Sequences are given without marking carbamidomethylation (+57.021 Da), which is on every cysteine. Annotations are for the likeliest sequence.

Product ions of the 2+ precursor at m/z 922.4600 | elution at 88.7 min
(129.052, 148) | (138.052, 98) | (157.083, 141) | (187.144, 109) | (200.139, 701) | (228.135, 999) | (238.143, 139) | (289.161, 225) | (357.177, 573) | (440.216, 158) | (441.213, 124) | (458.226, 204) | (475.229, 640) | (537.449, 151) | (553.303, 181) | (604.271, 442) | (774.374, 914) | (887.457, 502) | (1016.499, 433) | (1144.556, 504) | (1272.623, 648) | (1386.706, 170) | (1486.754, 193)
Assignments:
m/z 289.161: y2
m/z 475.229: y4
m/z 604.271: y5
m/z 774.374: y7
m/z 887.457: y8
m/z 1016.499: y9
m/z 1144.556: y10
m/z 1272.623: y11
m/z 1486.754: y13
m/z 228.135: b2
m/z 357.177: b3
m/z 458.226: b4
m/z 440.216: b4-H2O
m/z 553.303: b5-H2O
m/z 200.139: a2
Possible sequences:
  NLETLQQELGIEGENR at M+1 [0.90]
Modifications: none
Cleavages seen: 11 of 15
Organism: Homo sapiens
Observed mass: 1842.905 Da (M+1 peak)
Residues whose order the peaks leave open: N1-L2, G10-I11, G13-E14, N15-R16

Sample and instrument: In terms of species, the sample is from Homo sapiens. The sample: material: erythroid cells differentiated from umbilical cord blood; fraction: SCX fraction 3; method: label-free, Q Exactive. Peptides were generated by digestion with trypsin. Fragmentation was carried out by HCD.